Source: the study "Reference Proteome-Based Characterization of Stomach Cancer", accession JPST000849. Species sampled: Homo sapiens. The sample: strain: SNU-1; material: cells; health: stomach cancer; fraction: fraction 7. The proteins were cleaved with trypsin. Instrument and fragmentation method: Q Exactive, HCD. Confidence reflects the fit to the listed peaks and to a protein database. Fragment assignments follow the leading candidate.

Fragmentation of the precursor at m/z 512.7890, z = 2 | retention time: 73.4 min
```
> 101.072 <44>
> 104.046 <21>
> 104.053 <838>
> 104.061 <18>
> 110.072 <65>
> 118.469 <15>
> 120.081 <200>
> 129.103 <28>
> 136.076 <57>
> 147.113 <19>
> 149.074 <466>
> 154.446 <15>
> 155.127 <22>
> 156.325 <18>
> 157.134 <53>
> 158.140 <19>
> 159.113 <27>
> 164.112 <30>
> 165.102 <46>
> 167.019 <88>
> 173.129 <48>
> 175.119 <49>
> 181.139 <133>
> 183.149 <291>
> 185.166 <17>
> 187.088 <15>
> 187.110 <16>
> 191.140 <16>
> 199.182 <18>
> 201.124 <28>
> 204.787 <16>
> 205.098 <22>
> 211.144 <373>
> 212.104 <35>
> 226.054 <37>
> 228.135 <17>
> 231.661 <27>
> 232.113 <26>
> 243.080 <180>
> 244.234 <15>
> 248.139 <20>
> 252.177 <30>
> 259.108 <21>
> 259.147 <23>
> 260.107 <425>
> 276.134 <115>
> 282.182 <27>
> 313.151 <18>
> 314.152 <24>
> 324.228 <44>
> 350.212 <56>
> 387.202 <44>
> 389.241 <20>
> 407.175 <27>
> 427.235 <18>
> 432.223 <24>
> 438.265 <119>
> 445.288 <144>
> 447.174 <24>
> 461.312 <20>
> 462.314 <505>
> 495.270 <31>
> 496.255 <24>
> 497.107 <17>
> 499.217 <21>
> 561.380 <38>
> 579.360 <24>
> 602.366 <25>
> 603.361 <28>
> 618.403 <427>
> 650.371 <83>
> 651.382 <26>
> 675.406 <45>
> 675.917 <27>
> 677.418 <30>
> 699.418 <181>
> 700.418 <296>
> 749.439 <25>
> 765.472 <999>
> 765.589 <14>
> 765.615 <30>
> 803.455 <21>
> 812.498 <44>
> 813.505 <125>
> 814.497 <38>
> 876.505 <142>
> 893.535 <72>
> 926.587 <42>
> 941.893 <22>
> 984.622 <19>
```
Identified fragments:
- immonium Q, 101.072
- immonium M, 104.053
- immonium F, 120.081
- y1-NH3, 164.112
- y1, 181.139
- int. PL-CO, 183.149
- int. FG, 205.098
- int. PL, 211.144
- y4++, 231.661
- a2, 232.113
- b2-NH3, 243.080
- int. QF-CO, 248.139
- y2, 252.177
- b2, 260.107
- int. QF, 276.134
- int. PLA, 282.182
- b3, 407.175
- int. QFGV, 432.223
- y4-NH3, 445.288
- b4-NH3, 447.174
- y4, 462.314
- y5, 561.380
- y6, 618.403
- y7, 765.472
- y8-NH3, 876.505
- y8, 893.535
Top hit: MQFGVPLAR(+6)
ID confidence: 0.99
Modified residues: a heavy SILAC label on R9; Formula: C40[13C]6H75N13O11S; Mass error: +0.3 ppm; Share of listed intensity explained: 64%; Bonds covered: 7 of 8; Protein match: Glutaryl-CoA dehydrogenase, mitochondrial (GCDH, Q92947); Precursor neutral mass: 1023.563 Da; Stretches of unproven order: P6-L7